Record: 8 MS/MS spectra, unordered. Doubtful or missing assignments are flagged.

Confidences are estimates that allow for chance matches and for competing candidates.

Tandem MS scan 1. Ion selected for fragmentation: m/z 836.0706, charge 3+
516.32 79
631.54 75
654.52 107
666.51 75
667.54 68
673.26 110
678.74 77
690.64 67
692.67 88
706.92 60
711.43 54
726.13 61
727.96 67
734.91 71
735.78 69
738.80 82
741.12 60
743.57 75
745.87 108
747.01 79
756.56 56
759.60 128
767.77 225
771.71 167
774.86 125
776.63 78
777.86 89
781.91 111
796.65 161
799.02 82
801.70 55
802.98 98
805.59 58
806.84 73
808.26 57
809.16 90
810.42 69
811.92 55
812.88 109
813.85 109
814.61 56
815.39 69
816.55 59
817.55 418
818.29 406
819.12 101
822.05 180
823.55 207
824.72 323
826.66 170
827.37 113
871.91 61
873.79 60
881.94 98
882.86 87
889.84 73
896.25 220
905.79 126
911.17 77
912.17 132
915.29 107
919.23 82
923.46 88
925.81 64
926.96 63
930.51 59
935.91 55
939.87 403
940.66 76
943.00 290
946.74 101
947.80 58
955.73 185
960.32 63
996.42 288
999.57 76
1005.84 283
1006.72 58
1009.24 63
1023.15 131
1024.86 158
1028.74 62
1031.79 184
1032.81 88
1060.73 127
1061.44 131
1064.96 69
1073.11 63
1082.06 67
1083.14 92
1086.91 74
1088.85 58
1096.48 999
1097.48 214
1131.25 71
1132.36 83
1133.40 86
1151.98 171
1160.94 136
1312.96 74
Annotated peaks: 1096.48 is y20(2+), 817.55 is y15(2+), 939.87 is y17(2+), 1160.94 is y21(2+), 1060.73 is y19(2+), 881.94 is y16(2+)
Call: WEAELDEFGVEGIPHFAFLDGK
Estimated confidence: 0.75
Next best: anything else (0.25)
Observed mass: 2505.190 Da

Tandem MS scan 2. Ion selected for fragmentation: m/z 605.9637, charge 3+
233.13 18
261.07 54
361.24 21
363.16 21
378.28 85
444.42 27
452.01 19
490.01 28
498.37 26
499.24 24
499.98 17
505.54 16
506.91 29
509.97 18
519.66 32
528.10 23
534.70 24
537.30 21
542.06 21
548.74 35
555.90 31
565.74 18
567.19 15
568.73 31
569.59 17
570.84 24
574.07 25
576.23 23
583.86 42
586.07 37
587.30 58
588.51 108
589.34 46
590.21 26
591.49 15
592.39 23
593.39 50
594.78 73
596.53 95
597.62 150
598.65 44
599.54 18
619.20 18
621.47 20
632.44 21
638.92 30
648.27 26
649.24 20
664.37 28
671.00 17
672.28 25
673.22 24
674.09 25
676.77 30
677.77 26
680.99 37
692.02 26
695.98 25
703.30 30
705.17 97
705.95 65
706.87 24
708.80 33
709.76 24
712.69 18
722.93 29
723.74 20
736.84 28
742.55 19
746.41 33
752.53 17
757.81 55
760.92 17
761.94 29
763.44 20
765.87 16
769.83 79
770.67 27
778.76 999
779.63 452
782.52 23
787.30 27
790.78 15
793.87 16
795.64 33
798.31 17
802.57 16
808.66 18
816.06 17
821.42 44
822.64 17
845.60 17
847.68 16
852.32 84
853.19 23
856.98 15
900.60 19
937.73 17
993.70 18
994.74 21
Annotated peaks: 778.76 is y13(2+), 705.17 is y12(2+), 852.32 is y14(2+), 261.07 is b2, 664.37 is y5
Call: IFFGDKIPSM[Oxidation]VM[Oxidation]DQR
Estimated confidence: 0.40
Next best: anything else (0.60)
Observed mass: 1814.869 Da

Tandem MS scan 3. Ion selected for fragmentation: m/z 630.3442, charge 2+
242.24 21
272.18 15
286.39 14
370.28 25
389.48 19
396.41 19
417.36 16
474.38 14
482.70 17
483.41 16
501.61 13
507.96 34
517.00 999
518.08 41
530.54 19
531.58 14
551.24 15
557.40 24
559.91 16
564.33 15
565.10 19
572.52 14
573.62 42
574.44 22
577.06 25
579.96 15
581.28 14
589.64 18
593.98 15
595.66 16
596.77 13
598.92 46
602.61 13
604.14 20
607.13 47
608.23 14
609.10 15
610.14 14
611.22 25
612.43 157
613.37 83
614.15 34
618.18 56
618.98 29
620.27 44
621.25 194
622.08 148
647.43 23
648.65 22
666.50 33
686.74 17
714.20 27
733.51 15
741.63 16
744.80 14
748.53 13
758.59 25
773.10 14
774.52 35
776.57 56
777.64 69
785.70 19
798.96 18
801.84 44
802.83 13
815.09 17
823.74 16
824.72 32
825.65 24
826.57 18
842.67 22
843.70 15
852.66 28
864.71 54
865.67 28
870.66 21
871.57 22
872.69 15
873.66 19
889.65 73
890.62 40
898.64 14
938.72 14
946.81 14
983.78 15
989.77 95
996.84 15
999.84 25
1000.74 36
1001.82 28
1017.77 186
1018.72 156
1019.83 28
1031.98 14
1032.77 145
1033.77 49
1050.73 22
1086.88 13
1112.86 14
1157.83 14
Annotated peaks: 517.00 is y9(2+), 621.25 is prec-18(2+), 1032.77 is y9, 777.64 is y6, 864.71 is y7, 1033.77 is y9+i, 865.67 is y7+i, 758.59 is b7, 871.57 is b8, 872.69 is b8+i
Call: LNPASQM[Oxidation]ITLR
Estimated confidence: 0.30
Next best: anything else (0.70)
Observed mass: 1258.674 Da

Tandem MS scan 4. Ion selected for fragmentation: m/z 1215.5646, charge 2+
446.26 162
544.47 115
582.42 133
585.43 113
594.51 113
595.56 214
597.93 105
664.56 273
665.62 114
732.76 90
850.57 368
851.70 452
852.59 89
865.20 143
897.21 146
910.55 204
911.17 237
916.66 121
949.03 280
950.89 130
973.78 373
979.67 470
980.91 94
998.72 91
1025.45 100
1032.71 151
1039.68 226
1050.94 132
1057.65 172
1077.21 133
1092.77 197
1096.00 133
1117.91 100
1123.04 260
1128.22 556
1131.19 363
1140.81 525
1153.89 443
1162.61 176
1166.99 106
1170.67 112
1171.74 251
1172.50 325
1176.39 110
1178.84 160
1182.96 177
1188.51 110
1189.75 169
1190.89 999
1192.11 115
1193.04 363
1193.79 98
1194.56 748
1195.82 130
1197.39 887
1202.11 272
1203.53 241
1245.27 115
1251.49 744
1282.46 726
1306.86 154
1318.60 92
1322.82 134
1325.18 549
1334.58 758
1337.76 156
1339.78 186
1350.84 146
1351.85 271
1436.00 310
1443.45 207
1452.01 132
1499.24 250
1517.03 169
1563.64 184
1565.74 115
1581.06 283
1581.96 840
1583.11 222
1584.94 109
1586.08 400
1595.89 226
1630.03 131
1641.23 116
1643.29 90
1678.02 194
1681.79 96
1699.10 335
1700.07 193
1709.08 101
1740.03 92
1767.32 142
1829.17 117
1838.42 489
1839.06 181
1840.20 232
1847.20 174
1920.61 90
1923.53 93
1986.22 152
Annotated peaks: 979.67 is y9, 850.57 is y8, 1699.10 is y15, 1581.06 is b13, 664.56 is y6, 1092.77 is y10, 1700.07 is y15+i, 1350.84 is y12, 1452.01 is b12, 916.66 is b8-17, 665.62 is y6+i, 585.43 is b5, 1584.94 is y14
Call: DAWVLFNSFEELEGEAFEAAR
Estimated confidence: 0.85
Next best: anything else (0.15)
Mods: none
Precursor mass error: -1.2 ppm
Bond coverage: 8 of 20
Species: Selaginella moellendorffii
Observed mass: 2429.115 Da

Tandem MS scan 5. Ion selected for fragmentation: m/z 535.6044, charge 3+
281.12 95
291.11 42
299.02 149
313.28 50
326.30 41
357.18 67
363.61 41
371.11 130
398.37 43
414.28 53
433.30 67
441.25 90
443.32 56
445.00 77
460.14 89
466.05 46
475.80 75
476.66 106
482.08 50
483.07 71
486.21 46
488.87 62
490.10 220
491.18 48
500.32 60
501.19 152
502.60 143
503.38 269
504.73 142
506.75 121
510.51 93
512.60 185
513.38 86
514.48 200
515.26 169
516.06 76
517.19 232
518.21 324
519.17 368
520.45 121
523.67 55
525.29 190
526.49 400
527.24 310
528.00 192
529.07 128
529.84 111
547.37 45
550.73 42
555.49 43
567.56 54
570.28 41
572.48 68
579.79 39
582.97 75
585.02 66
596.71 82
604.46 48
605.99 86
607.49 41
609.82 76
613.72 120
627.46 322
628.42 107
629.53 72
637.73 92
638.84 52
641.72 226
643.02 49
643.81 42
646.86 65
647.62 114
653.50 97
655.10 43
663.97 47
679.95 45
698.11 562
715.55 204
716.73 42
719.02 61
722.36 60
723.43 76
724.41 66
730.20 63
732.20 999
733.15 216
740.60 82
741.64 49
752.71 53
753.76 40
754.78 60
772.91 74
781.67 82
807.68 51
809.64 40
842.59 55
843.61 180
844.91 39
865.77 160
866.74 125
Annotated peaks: 732.20 is y13(2+), 627.46 is y5, 490.10 is b10(2+), 512.60 is y4, 865.77 is b9, 371.11 is y6(2+), 628.42 is y5+i, 653.50 is b7, 740.60 is y6, 741.64 is y6+i
Call: AAGIKPDPDIDAFM[Oxidation]K
Estimated confidence: 0.75
Next best: anything else (0.25)
Observed mass: 1603.791 Da

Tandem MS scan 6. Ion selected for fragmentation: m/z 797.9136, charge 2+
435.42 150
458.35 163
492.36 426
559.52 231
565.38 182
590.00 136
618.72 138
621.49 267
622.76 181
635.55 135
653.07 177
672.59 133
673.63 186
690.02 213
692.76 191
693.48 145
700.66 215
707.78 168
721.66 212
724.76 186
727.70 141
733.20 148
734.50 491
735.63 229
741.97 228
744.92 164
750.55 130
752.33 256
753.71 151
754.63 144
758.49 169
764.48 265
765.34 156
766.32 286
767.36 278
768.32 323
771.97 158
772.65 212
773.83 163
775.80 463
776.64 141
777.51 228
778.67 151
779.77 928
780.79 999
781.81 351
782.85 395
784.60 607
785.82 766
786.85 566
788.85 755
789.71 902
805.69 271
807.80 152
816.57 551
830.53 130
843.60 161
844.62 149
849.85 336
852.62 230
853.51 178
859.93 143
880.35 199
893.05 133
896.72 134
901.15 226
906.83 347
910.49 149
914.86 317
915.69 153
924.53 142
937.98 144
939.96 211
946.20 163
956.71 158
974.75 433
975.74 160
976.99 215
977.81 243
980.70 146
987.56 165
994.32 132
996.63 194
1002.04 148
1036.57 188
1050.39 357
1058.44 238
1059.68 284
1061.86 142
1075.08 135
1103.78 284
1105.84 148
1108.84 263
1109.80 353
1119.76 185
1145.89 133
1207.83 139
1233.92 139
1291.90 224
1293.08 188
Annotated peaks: 788.85 is prec-18(2+), 734.50 is y6, 974.75 is b11, 492.36 is y4, 906.83 is y8, 1103.78 is b12, 805.69 is y7, 621.49 is y5, 1108.84 is y10, 977.81 is y9, 735.63 is y6+i, 772.65 is b9-18, 843.60 is b10-18, 975.74 is b11+i, 956.71 is b11-18, 435.42 is y3, 1207.83 is y11
Call: GAATSVMATALEGFLR
Estimated confidence: 0.40
Next best: anything else (0.60)
Observed mass: 1593.813 Da

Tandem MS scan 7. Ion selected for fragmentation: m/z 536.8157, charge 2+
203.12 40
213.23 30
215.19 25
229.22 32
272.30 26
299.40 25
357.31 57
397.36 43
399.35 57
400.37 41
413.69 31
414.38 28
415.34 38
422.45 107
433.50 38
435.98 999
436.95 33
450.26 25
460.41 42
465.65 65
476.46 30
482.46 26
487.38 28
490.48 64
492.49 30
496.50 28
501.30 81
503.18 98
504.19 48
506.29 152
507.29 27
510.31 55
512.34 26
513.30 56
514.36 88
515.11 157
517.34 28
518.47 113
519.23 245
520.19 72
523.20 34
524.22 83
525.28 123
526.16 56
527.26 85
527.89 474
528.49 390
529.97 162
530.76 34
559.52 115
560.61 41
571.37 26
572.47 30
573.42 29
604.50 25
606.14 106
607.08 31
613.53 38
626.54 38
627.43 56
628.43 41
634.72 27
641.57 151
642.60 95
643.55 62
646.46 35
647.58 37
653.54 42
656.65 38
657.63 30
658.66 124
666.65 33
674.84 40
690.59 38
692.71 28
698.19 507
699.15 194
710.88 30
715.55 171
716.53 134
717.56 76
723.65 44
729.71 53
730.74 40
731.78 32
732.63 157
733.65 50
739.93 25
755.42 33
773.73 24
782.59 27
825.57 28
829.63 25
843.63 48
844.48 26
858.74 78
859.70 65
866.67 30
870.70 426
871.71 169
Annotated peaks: 527.89 is prec-18(2+), 641.57 is y6-17, 658.66 is y6, 559.52 is y5, 514.36 is b5, 397.36 is b4-18, 460.41 is y4, 560.61 is y5+i, 613.53 is b6, 415.34 is b4, 825.57 is b8, 215.19 is b2
Call: VDEAVVVLTK
Estimated confidence: 0.55
Next best: anything else (0.45)
Observed mass: 1071.617 Da

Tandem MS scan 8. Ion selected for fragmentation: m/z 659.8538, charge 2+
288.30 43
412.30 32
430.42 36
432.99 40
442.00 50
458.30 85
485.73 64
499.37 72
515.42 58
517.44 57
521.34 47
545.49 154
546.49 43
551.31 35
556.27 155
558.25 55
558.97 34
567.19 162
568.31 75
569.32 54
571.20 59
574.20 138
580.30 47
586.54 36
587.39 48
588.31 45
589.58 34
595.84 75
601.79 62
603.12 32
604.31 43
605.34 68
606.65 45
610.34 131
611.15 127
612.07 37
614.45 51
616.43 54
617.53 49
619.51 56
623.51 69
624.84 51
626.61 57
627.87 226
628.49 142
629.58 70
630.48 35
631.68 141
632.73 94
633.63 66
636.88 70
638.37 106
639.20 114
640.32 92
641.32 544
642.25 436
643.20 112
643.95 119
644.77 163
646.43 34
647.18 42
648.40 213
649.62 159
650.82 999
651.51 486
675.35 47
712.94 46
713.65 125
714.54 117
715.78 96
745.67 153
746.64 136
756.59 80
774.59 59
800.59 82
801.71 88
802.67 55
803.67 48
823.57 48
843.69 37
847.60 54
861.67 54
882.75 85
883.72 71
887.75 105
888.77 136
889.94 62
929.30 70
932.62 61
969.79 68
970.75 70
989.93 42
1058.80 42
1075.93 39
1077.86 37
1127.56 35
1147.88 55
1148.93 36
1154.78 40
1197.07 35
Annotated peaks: 650.82 is prec-18(2+), 644.77 is y6, 567.19 is y10(2+), 556.27 is b5-18, 545.49 is y5, 745.67 is y7, 574.20 is b5, 458.30 is y4, 882.75 is y8, 756.59 is b7-18, 969.79 is y9, 774.59 is b7, 626.61 is y6-18, 861.67 is b8, 675.35 is b6, 1154.78 is b11-18
Call: VSYSHTVSPLTK
Estimated confidence: 0.95
Mods: none
Precursor mass error: +0.1 ppm
Bond coverage: 7 of 11
Species: Selaginella moellendorffii
Observed mass: 1317.693 Da

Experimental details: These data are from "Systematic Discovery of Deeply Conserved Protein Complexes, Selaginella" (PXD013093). Source species: Selaginella moellendorffii. Protease used: trypsin. Instrument | Orbitrap Fusion Lumos. Expect fragment mass errors of up to 0.5 m/z.